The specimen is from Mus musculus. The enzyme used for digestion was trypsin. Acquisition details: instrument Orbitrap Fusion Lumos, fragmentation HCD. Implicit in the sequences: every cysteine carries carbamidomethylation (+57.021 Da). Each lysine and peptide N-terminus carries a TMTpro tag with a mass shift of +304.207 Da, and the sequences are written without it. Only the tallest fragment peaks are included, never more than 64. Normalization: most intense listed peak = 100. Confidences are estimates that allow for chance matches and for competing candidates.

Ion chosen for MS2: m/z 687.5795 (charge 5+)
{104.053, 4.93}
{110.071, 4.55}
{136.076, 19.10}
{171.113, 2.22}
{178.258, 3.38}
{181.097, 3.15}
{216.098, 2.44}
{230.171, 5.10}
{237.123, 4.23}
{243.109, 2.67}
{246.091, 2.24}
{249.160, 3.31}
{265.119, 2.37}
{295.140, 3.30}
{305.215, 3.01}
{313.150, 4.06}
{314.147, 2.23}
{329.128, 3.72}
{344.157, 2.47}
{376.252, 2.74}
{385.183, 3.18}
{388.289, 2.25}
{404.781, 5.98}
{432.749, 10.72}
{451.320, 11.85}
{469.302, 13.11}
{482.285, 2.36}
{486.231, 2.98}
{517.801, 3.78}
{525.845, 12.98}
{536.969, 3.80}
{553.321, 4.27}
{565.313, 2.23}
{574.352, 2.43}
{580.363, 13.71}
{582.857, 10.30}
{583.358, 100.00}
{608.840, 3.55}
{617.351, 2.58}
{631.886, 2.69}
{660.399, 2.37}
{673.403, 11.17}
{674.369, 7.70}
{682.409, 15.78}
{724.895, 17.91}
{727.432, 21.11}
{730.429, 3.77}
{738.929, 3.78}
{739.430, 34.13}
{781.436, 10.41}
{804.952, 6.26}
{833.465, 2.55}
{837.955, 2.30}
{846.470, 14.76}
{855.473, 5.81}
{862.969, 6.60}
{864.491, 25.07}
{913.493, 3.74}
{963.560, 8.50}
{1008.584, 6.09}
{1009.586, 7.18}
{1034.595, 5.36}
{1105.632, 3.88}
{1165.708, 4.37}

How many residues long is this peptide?
22 residues in total.

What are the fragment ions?
451.32 [y1+]; 580.36 [y2+]; 727.43 [y3+]; 864.49 [y4+]; 432.75 [y4++]; 963.56 [y5+]; 482.29 [y5++]; 1034.60 [y6+]; 517.80 [y6++]; 1105.63 [y7+]; 553.32 [y7++]; 617.35 [y8++]; 674.37 [y9++]; 724.90 [y10++]; 781.44 [y11++]; 862.97 [y12++]; 913.49 [y13++]; 376.25 [b1+]; 404.78 [b2++]; 469.30 [b3++]; 525.85 [b4++]; 1165.71 [b5+]; 583.36 [b5++]; 631.89 [b6++]; 682.41 [b7++]; 739.43 [b8++]; 804.95 [b9++]; 855.47 [b10++]; 608.84 [y8-NH3++]; 574.35 [b5-H2O++]; 673.40 [b7-H2O++]; 730.43 [b8-H2O++]; 171.11 [internal-AV]; 216.10 [internal-TN]; 237.12 [internal-TY-CO]; 243.11 [internal-NQ]; 246.09 [internal-NM]; 265.12 [internal-TY]; 295.14 [internal-PTN-H2O]; 313.15 [internal-PTN]; 314.15 [internal-NQA]; 344.16 [internal-TNQ]; 385.18 [internal-NQAA]; 104.05 [immonium M]; 110.07 [immonium H]; 136.08 [immonium Y]; 305.22 [tag ion]

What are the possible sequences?
1) AKELDPTNMTYITNQAAVHFEK [confident]

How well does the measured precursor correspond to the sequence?
Calculated m/z 687.5779 implies an error of +2.3 ppm.

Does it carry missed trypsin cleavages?
The sequence shows 1: after K2.

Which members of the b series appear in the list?
b1, b2, b3, b4, b5, b6, b7, b8, b9 and b10.

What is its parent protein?
Stress-induced-phosphoprotein 1 (Stip1, Q60864), residues 251 to 272.